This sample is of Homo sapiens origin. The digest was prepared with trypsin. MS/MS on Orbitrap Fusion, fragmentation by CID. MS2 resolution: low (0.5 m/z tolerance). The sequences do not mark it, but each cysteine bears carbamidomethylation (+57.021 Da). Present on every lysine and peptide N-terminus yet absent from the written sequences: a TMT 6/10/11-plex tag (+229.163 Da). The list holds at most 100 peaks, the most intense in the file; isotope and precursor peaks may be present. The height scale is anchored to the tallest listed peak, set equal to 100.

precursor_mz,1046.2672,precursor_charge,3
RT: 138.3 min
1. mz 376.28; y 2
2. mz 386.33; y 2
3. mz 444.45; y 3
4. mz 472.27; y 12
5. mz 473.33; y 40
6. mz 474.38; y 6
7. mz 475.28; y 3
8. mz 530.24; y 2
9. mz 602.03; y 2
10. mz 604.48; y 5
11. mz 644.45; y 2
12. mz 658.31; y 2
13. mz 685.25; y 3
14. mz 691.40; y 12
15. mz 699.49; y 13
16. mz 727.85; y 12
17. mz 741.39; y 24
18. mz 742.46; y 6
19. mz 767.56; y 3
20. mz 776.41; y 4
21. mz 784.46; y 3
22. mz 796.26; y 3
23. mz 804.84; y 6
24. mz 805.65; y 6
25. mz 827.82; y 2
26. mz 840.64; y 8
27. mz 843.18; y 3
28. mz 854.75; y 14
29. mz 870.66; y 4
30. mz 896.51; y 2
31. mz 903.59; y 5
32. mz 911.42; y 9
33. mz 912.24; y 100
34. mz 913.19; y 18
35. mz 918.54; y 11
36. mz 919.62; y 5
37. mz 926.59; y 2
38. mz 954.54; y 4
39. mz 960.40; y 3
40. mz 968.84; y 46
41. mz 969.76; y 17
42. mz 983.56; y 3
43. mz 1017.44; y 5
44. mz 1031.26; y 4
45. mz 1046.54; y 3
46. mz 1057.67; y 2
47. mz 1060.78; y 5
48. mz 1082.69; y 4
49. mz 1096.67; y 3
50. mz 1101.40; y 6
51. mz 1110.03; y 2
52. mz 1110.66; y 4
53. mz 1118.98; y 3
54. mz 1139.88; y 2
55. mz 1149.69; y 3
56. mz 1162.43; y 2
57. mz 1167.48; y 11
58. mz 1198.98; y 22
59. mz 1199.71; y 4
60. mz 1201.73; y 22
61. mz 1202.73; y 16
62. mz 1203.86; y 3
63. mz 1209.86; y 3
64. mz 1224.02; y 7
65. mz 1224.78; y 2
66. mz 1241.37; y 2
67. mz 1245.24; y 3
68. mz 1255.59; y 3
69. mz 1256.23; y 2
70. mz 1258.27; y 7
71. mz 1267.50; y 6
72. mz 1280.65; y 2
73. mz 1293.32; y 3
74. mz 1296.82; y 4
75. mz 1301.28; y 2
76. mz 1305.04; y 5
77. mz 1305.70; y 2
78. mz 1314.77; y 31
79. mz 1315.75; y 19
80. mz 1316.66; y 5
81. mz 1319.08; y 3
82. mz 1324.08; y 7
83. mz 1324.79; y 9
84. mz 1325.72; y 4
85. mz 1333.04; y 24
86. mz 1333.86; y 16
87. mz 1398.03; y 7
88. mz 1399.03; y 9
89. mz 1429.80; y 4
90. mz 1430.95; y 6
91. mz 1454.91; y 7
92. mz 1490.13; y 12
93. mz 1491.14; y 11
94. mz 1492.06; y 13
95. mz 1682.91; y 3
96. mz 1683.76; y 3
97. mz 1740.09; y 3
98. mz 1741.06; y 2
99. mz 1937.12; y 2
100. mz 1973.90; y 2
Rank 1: LEGPDVSLKGPGVDLPSVNLSMPK 0.99
Chemical formula: C132[13C]12H241N30[15N]3O41S | Monoisotopic mass: 3135.7822 Da | Precursor error: -0.8 ppm | Bonds covered: 16 of 23 | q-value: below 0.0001 | From protein: Neuroblast differentiation-associated protein AHNAK (AHNAK, Q09666) | Position in protein: 5273-5296 | Precursor neutral mass: 3135.780 Da
Peak labels:
- y1, 376.28
- b2, 472.27
- y2, 473.33
- y2 isotope, 474.38
- y3, 604.48
- y4, 691.40
- b9^2+, 699.49
- b10^2+, 727.85
- b5, 741.39
- b5 isotope, 742.46
- y13-H2O^2+, 784.46
- b6, 840.64
- b13^2+, 854.75
- y15^2+, 870.66
- b14^2+, 912.24
- y6, 918.54
- y6 isotope, 919.62
- b15^2+, 968.84
- b17^2+, 1060.78
- y17-H2O^2+, 1096.67
- b19^2+, 1167.48
- y19^2+, 1198.98
- y9, 1201.73
- y9 isotope, 1202.73
- y20^2+, 1256.23
- y10, 1314.77
- y10 isotope, 1315.75
- b22^2+ or y22^2+, 1333.04
- y11, 1429.80
- b10, 1454.91
- y14, 1682.91
- y15, 1740.09
- y15 isotope, 1741.06